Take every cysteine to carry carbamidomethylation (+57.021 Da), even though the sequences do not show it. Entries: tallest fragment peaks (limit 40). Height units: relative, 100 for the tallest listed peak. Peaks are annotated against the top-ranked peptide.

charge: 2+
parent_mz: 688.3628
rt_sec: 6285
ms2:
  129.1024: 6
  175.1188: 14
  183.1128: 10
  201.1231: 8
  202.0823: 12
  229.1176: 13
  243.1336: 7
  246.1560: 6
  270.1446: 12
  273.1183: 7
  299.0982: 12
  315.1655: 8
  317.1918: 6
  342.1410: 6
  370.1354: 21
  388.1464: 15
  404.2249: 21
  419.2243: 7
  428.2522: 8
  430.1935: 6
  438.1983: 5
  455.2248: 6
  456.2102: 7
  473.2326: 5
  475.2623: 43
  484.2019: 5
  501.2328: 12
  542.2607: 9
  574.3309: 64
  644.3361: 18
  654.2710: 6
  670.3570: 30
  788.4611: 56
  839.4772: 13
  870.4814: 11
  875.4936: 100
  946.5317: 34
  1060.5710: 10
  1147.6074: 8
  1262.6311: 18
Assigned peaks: [(175.1188, "y1"), (201.1231, "a2"), (202.0823, "int SN"), (229.1176, "b2"), (246.1560, "y2"), (273.1183, "int SNA"), (317.1918, "y3"), (388.1464, "int S(+27.99)SNA"), (404.2249, "y4"), (430.1935, "b4"), (473.2326, "a5"), (475.2623, "y5"), (484.2019, "b5-NH3"), (501.2328, "b5"), (574.3309, "y6"), (788.4611, "y8"), (875.4936, "y9"), (946.5317, "y10"), (1060.5710, "y11"), (1147.6074, "y12"), (1262.6311, "y13")]
Top hit: IS(+27.99)SNASTIVASAAR (confidence 70%) or ISS(+27.99)NASTIVASAAR (confidence 15%)
Observed mass: 1374.711 Da

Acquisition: Proteolysis: trypsin. The peptide ions were fragmented by HCD; the mass spectrometer was Q Exactive.